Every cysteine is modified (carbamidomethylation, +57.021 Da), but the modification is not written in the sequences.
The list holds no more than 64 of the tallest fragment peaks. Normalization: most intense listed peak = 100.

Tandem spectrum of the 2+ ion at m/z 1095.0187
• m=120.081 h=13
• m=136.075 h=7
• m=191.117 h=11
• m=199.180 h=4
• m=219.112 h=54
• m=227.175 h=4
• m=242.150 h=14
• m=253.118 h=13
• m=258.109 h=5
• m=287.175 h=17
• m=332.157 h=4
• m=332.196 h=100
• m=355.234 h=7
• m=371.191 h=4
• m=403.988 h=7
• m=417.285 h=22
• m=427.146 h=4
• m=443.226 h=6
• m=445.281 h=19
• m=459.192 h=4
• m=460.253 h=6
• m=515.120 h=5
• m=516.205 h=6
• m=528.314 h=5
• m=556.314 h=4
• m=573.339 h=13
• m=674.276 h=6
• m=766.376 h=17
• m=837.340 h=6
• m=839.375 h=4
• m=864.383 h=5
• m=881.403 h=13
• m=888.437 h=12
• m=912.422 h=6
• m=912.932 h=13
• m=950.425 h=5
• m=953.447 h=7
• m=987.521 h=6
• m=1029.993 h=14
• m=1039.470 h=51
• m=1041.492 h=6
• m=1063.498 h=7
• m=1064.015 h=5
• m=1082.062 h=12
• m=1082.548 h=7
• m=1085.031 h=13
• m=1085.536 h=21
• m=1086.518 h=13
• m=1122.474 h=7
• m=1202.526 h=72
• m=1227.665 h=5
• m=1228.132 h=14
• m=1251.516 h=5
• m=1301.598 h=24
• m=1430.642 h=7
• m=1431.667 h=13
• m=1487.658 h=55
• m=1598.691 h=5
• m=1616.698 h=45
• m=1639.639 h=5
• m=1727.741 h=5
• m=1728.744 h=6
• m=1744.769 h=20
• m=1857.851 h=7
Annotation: 253.118 is y2 +YA | 766.376 is y6 | 881.403 is y7 +D | 1039.470 is y9 +SA | 1202.526 is y10 +Y | 1301.598 is y11 +V | 1430.642 is y12 +E | 1487.658 is y13 +G | 1616.698 is y14 +E | 1744.769 is y15 +Q | 1857.851 is y16 +L | 219.112 is b2 +FA | 332.196 is b3 +L | 445.281 is b4 +L | 573.339 is b5 +Q | 888.437 is b8 +EGE | 987.521 is b9 +V | 912.422 is b16(2+) | 864.383 is y7-NH3 | 1598.691 is y14-H2O | 1727.741 is y15-NH3 | 556.314 is b5-NH3 | 1041.492 is b18-H2O(2+) | 191.117 is a2 | 417.285 is a4 | 1086.518 is parent-NH3(2+) | 199.180 is internal LL-CO | 227.175 is internal LL | 242.150 is internal LQ | 258.109 is internal QE | 355.234 is internal LLQ | 371.191 is internal LQE | 516.205 is internal DRED | 120.081 is Imm-F | 136.075 is Imm-Y | 1728.744 is y15-NH3 13C
Match: FALLQEGEVYSADREDLYA
Chance of being right: 99%
Molecular formula: C98H145N23O34
Calculated mass: 2188.0324 Da
Precursor mass error: -4.4 ppm
Share of listed intensity explained: 75%
Cleavages seen: 13 of 18
Precursor neutral mass: 2188.023 Da
Order not shown by the fragments: F1-A2, S11-A12, R14-D16, Y18-A19

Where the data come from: Organism of origin: Homo sapiens. The peptide ions were fragmented by HCD.